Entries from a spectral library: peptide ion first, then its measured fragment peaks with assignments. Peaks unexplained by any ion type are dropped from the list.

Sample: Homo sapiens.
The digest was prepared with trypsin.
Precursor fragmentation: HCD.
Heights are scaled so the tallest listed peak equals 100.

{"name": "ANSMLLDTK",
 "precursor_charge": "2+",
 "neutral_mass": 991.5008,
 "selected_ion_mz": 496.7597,
 "data": [[129.104, 19, "y1-H2O"], [130.087, 11, "y1-NH3"], [147.114, 20, "y1"], [158.094, 11, "a2"], [169.062, 41, "b2-NH3"], [186.089, 54, "b2"], [191.087, 9, "SM-CO internal"], [219.081, 10, "SM internal"], [230.152, 12, "y2-H2O"], [248.163, 88, "y2"], [255.111, 27, "b3-H2O"], [256.093, 15, "b3-NH3"], [273.122, 21, "b3"], [332.167, 14, "SML internal"], [363.190, 47, "y3"], [387.136, 9, "b4-NH3"], [452.239, 10, "y8-H2O++"], [476.275, 53, "y4"], [589.361, 99, "y5"], [720.403, 39, "y6"], [789.424, 11, "y7-H2O"], [807.433, 100, "y7"], [921.478, 9, "y8"]]}
Certainty: 99%

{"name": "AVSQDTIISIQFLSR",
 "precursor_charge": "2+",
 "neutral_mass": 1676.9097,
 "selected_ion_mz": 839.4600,
 "data": [[143.118, 11, "a2"], [171.114, 13, "b2"], [216.098, 11, "SQ internal"], [258.145, 4, "b3"], [262.152, 18, "y2"], [331.126, 10, "SQD internal"], [375.236, 12, "y3"], [432.174, 8, "SQDT internal"], [501.230, 13, "b5"], [522.305, 18, "y4"], [602.280, 7, "b6"], [650.366, 26, "y5"], [687.370, 5, "a7"], [697.356, 19, "b7-H2O"], [710.894, 4, "y12++"], [715.366, 18, "b7"], [745.401, 7, "y13-H2O++"], [754.412, 10, "y13++"], [763.448, 18, "y6"], [828.444, 14, "b8"], [830.454, 10, "prec-H2O++"], [850.480, 71, "y7"], [963.566, 100, "y8"], [1076.653, 24, "y9"], [1177.699, 17, "y10"], [1292.723, 27, "y11"], [1507.802, 8, "y13"]]}
Certainty: 99%